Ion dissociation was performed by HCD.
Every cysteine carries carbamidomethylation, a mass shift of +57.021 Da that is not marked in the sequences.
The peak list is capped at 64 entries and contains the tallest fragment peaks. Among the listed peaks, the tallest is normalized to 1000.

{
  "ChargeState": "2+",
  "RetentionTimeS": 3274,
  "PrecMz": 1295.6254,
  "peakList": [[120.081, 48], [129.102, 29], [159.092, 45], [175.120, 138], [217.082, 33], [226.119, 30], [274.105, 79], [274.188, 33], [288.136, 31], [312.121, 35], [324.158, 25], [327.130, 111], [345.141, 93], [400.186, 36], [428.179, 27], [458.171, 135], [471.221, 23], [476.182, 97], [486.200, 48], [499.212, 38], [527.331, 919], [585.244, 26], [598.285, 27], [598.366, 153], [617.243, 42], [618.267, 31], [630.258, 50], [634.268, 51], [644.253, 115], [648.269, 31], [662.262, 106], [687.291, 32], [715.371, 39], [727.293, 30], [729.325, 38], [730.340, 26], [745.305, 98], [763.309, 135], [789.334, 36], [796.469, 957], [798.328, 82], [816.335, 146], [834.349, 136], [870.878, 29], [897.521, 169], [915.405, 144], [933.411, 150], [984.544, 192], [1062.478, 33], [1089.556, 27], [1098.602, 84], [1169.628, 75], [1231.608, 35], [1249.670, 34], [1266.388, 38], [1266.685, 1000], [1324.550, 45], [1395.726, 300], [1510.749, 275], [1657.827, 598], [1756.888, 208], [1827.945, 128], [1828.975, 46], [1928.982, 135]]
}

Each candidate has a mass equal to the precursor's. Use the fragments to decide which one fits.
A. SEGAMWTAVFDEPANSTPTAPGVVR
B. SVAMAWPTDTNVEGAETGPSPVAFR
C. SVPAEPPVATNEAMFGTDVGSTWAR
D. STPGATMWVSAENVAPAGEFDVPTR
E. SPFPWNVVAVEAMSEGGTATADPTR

Final answer: A, SEGAMWTAVFDEPANSTPTAPGVVR. In terms of matched b and y ions, the counts are 25 for A, 1 for B, 1 for C, 1 for D and 2 for E.

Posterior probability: 0.99
Fragment annotation: imm(F) at 120.081, imm(W) at 159.092, y1 at 175.120, b2 at 217.082, internal-APG at 226.119, b3 at 274.105, y2 at 274.188, internal-WT at 288.136, b4-18 at 327.130, b4 at 345.141, internal-NSTP at 400.186, b5-18 at 458.171, internal-PANST at 471.221, b5 at 476.182, y5 at 527.331, y6 at 598.366, a6 at 634.268, b6-18 at 644.253, b6 at 662.262, b7-18 at 745.305, b7 at 763.309, y8 at 796.469, b8-18 at 816.335, b8 at 834.349, y9 at 897.521, b9-18 at 915.405, b9 at 933.411, y10 at 984.544, b10-18 at 1062.478, y11 at 1098.602, y12 at 1169.628, y13-17 at 1249.670, y13 at 1266.685, b12 at 1324.550, y14 at 1395.726, y15 at 1510.749, y16 at 1657.827, y17 at 1756.888, y18 at 1827.945, y19 at 1928.982